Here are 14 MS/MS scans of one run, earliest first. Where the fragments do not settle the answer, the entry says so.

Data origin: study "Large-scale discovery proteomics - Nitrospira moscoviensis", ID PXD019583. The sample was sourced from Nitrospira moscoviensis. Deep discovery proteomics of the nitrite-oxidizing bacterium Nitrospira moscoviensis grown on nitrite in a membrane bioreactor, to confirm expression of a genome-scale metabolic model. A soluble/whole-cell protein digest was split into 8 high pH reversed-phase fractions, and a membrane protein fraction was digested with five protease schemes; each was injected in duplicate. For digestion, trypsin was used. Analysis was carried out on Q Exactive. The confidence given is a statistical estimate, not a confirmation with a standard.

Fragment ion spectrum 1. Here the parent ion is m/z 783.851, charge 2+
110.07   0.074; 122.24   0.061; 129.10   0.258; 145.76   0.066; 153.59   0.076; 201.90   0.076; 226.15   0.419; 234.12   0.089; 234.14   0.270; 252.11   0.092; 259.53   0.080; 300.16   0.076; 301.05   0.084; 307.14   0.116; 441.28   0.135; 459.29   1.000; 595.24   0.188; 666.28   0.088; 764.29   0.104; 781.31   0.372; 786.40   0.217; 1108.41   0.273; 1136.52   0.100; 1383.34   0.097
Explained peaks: 459.29 (y4); 226.15 (internal-PK); 781.31 (b7); 1108.41 (b10); 234.14 (y2); 129.10 (y1-H2O); 786.40 (y7); 595.24 (b5); 441.28 (y4-H2O); 764.29 (b7-NH3); 252.11 (internal-NH); 666.28 (b6); 110.07 (immonium H)
Putative peptide: VENHDADPDDPKSK, probability 0.90
Mods: none | Calculated mass: 1565.6958 Da | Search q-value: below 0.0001

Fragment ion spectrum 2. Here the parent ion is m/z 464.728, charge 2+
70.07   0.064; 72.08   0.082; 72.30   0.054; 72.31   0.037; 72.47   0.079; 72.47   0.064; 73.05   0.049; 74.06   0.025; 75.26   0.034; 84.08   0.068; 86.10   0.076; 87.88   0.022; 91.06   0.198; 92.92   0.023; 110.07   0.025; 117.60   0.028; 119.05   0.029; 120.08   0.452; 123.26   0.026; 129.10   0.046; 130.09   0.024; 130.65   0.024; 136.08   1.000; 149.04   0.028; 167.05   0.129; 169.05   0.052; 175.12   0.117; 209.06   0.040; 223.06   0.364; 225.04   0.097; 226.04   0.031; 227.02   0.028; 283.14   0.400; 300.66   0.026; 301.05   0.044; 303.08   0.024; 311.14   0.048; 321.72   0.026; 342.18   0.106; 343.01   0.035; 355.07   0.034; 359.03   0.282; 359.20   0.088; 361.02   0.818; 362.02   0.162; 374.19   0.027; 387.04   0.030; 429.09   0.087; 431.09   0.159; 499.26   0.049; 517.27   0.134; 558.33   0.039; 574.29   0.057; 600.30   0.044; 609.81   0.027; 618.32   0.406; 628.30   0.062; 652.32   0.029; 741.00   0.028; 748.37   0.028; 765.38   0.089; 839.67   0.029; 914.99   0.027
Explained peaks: 136.08 (immonium Y); 120.08 (immonium F); 618.32 (y6); 283.14 (a2); 517.27 (y5); 175.12 (y1); 342.18 (y3-NH3); 765.38 (y7); 359.20 (y3); 70.07 (immonium P); 499.26 (y5-H2O); 311.14 (b2); 374.19 (y7-H2O^2); 300.66 (y6-H2O^2); 74.06 (immonium T)
Putative peptide: YFTGTPSR, probability 0.99
Mods: none | Calculated mass: 927.4450 Da | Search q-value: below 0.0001

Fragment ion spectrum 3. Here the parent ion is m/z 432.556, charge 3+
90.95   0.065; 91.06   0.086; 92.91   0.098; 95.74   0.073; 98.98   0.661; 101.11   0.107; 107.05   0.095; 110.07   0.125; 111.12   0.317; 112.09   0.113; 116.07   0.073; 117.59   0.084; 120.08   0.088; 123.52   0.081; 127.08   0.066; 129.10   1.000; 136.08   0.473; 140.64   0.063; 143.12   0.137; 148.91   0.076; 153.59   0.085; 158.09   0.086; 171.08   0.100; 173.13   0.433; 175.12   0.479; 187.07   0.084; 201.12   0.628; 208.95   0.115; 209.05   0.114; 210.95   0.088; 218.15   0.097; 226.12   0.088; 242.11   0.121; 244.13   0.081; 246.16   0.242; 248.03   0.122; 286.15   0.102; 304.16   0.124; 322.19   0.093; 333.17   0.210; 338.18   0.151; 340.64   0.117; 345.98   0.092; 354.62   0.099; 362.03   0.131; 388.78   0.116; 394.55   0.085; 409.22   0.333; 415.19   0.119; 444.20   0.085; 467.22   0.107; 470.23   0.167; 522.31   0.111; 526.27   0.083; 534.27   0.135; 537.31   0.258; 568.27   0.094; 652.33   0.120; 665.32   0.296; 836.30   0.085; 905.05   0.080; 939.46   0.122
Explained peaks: 201.12 (a2); 175.12 (y1); 136.08 (immonium Y); 409.22 (y3); 537.31 (y4); 246.16 (y2); 470.23 (y8^2); 534.27 (y9^2); 939.46 (y8); 652.33 (y5); 112.09 (immonium R-NH3); 101.11 (immonium K); 158.09 (y1-NH3)
Putative peptide: DLKDATDKYAR, probability 0.99
Mods: none | Calculated mass: 1294.6517 Da | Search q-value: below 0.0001

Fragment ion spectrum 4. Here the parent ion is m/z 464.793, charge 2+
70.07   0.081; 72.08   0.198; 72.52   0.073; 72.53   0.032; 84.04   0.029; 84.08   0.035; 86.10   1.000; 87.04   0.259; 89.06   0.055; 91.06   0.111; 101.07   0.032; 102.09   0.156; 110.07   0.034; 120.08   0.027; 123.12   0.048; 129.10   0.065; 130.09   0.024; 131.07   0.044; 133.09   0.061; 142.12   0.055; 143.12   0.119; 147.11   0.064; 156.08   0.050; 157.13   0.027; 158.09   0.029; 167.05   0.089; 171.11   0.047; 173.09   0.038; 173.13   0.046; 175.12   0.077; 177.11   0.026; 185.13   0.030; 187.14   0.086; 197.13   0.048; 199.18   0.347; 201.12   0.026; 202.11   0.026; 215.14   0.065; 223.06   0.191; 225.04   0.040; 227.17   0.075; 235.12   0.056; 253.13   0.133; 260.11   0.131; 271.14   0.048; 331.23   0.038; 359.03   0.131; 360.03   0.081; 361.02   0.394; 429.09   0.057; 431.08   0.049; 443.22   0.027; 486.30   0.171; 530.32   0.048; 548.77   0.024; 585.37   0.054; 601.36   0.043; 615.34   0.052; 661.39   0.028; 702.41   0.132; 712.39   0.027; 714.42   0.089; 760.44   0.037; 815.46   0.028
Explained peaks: 86.10 (immonium L/I); 199.18 (a2); 702.41 (y7); 227.17 (b2); 129.10 (y1-H2O); 147.11 (y1); 271.14 (internal-AAQ); 530.32 (y5); 601.36 (y6); 331.23 (y3); 84.08 (immonium K-NH3); 101.07 (immonium Q); 84.04 (immonium Q-NH3); 130.09 (y1-NH3)
Putative peptide: LLTAAQALK, probability 0.99
Mods: none | Calculated mass: 927.5753 Da | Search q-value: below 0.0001

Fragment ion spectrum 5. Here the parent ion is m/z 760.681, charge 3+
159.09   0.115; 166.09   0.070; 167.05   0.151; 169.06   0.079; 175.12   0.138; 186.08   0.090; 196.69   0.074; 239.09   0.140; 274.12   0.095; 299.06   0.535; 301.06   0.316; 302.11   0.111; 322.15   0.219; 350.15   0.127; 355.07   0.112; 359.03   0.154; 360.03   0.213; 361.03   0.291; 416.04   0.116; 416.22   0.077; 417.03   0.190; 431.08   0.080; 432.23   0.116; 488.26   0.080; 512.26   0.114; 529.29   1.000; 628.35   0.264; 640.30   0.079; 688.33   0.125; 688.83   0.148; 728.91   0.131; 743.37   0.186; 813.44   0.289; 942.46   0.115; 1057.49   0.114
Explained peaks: 529.29 (y4); 813.44 (y7); 628.35 (y5); 175.12 (y1); 432.23 (y3); 159.09 (immonium W); 942.46 (y8); 512.26 (y4-NH3); 1057.49 (y9); 416.22 (internal-KEGT)
Putative peptide: VKEGTFTNC[Carbamidomethyl]DADEGQVPAWR, probability 0.90
Mods: carbamidomethylation on C9 | Calculated mass: 2279.0277 Da | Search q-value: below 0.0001

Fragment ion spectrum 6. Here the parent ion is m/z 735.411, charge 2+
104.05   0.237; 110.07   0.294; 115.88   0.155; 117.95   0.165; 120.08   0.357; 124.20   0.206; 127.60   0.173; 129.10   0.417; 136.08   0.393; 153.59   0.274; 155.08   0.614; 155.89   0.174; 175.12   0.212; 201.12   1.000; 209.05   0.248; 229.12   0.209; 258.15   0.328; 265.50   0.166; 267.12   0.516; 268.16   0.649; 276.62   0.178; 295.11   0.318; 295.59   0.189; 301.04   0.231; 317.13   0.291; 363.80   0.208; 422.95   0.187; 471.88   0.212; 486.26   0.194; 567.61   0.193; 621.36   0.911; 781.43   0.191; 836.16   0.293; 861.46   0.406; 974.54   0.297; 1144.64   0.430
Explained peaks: 201.12 (a2); 621.36 (y11^2); 268.16 (internal-LPG); 1144.64 (y10); 129.10 (y1-H2O); 861.46 (y7); 258.15 (y2-H2O); 974.54 (y8); 229.12 (b2)
Putative peptide: DLPGLLTQDKIEK, probability 0.90
Mods: none | Calculated mass: 1468.8137 Da | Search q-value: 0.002

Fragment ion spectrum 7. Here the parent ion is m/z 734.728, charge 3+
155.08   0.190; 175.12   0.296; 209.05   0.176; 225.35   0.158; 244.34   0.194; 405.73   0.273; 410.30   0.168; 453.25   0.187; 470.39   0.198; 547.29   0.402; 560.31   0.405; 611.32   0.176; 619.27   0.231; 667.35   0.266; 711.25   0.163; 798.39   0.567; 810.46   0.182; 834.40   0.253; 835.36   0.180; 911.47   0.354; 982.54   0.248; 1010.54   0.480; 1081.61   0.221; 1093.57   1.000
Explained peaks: 1093.57 (y10); 798.39 (b7); 1010.54 (b9); 560.31 (y5); 547.29 (y10^2); 911.47 (b8); 175.12 (y1); 405.73 (y7^2); 667.35 (b6); 982.54 (a9); 810.46 (y7)
Putative peptide: RNPEGLMLVVPADHIVTGQR, probability 0.90
Mods: none | Calculated mass: 2201.1739 Da | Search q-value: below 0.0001

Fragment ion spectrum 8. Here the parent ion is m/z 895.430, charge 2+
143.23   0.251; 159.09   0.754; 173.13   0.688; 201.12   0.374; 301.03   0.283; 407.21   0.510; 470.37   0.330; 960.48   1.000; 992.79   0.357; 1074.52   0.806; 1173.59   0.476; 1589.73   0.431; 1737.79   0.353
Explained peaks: 960.48 (y8); 1074.52 (y9); 173.13 (a2); 407.21 (y3); 1173.59 (y10); 1589.73 (y14); 201.12 (b2)
Putative peptide: TVTGEEVNPELVDMTR, probability 0.90
Mods: none | Calculated mass: 1788.8564 Da | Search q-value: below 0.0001

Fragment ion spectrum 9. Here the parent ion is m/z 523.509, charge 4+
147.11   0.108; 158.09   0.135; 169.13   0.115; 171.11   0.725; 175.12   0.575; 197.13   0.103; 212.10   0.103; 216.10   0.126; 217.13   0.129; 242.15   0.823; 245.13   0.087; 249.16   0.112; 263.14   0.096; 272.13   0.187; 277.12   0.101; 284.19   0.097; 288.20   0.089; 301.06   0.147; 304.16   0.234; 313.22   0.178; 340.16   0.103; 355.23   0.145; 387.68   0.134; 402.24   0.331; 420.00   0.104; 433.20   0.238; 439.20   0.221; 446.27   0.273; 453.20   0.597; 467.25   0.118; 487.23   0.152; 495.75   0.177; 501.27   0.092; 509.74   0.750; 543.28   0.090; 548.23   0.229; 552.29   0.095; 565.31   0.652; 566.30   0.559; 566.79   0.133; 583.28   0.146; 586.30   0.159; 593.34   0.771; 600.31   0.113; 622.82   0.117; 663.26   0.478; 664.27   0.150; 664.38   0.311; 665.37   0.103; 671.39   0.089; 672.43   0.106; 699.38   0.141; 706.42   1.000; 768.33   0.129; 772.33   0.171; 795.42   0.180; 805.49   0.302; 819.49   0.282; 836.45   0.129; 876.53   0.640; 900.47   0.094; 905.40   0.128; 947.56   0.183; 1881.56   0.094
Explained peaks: 509.74 (b9^2); 453.20 (b8^2); 175.12 (y1); 663.26 (y5); 433.20 (y3); 304.16 (y2); 548.23 (y4); 158.09 (y1-NH3); 217.13 (a2); 768.33 (b7); 905.40 (b8); 622.82 (b11^2); 340.16 (b9^3); 245.13 (b2)
Putative peptide: LMHGEEAHLLLALDDEER, probability 0.99
Mods: none | Calculated mass: 2090.0103 Da | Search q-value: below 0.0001
Likely interfering peptide: VAAVLFALSR, 2+, precursor 523.82. Ions: 171.11 (b2); 242.15 (b3); 446.27 (y4); 593.34 (y5); 706.42 (y6); 805.49 (y7); 876.53 (y8); 947.56 (y9)

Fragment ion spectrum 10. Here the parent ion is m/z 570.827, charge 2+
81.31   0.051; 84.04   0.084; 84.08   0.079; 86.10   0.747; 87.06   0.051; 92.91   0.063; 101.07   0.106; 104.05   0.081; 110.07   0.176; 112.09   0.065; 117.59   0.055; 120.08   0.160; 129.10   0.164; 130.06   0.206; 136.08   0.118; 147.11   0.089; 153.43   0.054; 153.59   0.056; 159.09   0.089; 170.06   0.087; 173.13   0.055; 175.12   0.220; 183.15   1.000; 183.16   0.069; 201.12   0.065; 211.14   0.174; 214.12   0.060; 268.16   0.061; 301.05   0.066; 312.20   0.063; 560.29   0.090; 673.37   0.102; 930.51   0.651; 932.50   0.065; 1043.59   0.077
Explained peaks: 183.15 (a2); 86.10 (immonium L/I); 930.51 (y9); 175.12 (y1); 211.14 (b2); 101.07 (immonium Q); 84.04 (immonium Q-NH3); 84.08 (immonium K-NH3); 112.09 (immonium R-NH3); 268.16 (b3); 214.12 (internal-GVG)
Putative peptide: LPGVGQKSAQR, probability 0.80

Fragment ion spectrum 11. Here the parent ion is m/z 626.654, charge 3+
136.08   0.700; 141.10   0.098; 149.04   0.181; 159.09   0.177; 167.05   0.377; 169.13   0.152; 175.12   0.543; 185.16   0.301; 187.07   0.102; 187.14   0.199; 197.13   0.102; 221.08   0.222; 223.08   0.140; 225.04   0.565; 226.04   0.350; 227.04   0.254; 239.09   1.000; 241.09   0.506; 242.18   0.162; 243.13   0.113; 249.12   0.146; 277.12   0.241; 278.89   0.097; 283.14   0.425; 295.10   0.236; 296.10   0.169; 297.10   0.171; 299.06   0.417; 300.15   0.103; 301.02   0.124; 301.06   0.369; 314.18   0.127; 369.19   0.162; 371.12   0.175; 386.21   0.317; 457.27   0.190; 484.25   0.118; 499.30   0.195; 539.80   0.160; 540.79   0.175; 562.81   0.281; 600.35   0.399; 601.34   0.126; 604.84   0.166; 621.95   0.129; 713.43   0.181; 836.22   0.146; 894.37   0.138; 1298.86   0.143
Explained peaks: 136.08 (immonium Y); 175.12 (y1); 600.35 (y5); 386.21 (y3); 499.30 (y4); 713.43 (y6); 369.19 (y3-NH3); 894.37 (b7)
Putative peptide: YPHFYADISALTLPNR, probability 0.90
Mods: none | Calculated mass: 1876.9472 Da | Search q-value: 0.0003

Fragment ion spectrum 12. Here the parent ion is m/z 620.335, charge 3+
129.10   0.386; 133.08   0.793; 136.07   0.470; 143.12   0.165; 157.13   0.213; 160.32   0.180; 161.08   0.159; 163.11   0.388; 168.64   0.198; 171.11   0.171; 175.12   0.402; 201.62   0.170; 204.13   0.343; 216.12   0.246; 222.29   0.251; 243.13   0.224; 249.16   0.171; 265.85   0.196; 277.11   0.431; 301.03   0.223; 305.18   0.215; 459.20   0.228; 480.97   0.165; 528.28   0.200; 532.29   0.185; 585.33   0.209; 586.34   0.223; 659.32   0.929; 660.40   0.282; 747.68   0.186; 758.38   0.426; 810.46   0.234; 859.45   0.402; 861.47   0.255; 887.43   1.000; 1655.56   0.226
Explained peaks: 887.43 (b7); 659.32 (b5); 758.38 (b6); 129.10 (y1-H2O); 204.13 (y2); 660.40 (y6); 305.18 (y3); 528.28 (b4)
Putative peptide: REELMVEIAQLELTGK, probability 0.90
Mods: none | Calculated mass: 1857.9870 Da | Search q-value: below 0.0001

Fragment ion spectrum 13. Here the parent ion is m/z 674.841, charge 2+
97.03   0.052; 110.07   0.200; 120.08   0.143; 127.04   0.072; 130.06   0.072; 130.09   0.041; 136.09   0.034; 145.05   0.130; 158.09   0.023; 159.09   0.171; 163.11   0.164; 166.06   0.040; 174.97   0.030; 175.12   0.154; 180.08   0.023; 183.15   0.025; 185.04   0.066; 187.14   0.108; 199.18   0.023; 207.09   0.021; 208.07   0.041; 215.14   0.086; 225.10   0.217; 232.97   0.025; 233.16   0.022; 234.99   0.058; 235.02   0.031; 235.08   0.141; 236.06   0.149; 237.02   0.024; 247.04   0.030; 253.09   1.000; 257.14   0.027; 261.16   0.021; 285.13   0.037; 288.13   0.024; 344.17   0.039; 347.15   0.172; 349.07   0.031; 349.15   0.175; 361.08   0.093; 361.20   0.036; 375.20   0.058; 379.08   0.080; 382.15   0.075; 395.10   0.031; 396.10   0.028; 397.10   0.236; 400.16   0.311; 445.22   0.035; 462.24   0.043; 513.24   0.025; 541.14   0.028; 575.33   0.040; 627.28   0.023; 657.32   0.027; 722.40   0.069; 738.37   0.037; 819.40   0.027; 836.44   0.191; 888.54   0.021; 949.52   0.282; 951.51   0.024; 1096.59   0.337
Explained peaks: 253.09 (b2); 1096.59 (y8); 400.16 (b3); 949.52 (y7); 225.10 (a2); 110.07 (immonium H); 836.44 (y6); 159.09 (immonium W); 175.12 (y1); 120.08 (immonium F); 235.08 (b2-H2O); 187.14 (internal-LT-CO); 215.14 (internal-LT); 382.15 (b3-H2O); 722.40 (y5); 375.20 (internal-FLN); 462.24 (y3); 575.33 (y4); 344.17 (y2-NH3); 285.13 (internal-HF); 361.20 (y2); 445.22 (y3-NH3); 257.14 (internal-HF-CO); 513.24 (b4); 288.13 (internal-TW); 158.09 (y1-NH3); 627.28 (b5); 233.16 (internal-FL-CO); 261.16 (internal-FL)
Putative peptide: DHFLNFLTWR, probability 0.99
Mods: none | Calculated mass: 1347.6724 Da | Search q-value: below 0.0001

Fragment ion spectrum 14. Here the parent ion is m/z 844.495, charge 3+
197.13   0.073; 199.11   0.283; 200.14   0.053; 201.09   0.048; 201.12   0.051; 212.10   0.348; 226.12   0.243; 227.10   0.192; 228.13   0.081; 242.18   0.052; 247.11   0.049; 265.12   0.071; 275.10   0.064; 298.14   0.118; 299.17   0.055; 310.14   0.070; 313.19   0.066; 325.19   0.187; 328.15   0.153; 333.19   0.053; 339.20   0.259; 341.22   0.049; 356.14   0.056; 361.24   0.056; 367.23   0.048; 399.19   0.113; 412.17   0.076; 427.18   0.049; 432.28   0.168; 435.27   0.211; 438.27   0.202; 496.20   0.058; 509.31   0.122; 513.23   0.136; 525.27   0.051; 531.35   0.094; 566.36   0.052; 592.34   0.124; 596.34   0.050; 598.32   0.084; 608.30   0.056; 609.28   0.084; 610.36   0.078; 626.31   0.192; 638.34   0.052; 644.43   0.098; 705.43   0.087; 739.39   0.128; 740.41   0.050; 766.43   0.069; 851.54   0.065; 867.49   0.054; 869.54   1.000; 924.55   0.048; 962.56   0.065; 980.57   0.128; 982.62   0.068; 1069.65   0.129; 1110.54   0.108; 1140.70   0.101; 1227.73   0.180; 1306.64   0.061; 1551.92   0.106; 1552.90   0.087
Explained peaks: 869.54 (y8); 212.10 (internal-PN); 199.11 (b2); 339.20 (internal-IPQ); 226.12 (internal-PQ); 435.27 (y8^2); 438.27 (internal-LPNI); 626.31 (b6); 227.10 (internal-PE); 325.19 (internal-LPN); 1227.73 (y12); 432.28 (y4); 328.15 (b3); 513.23 (b5); 1069.65 (y10); 980.57 (b9); 739.39 (b7); 509.31 (internal-PQLVA); 298.14 (internal-PEA); 399.19 (b4); 1551.92 (y15); 1140.70 (y11); 644.43 (y6); 531.35 (y5); 598.32 (a6); 609.28 (b6-NH3); 228.13 (internal-NI); 610.36 (internal-PQLVAT); 310.14 (b3-H2O); 766.43 (b15-H2O^2); 982.62 (y9); 851.54 (y8-H2O); 962.56 (b9-H2O); 496.20 (b5-NH3); 361.24 (y3); 608.30 (b6-H2O); 299.17 (internal-ANI); 867.49 (b8); 200.14 (internal-NI-CO); 242.18 (y2-H2O); 525.27 (internal-PEANI); 201.12 (internal-IS); 596.34 (b11^2); 341.22 (internal-NII); 201.09 (internal-EA)
Putative peptide: TPEANIIKLPNISASIPQLVATIK, probability 0.99
Mods: none | Calculated mass: 2530.4734 Da | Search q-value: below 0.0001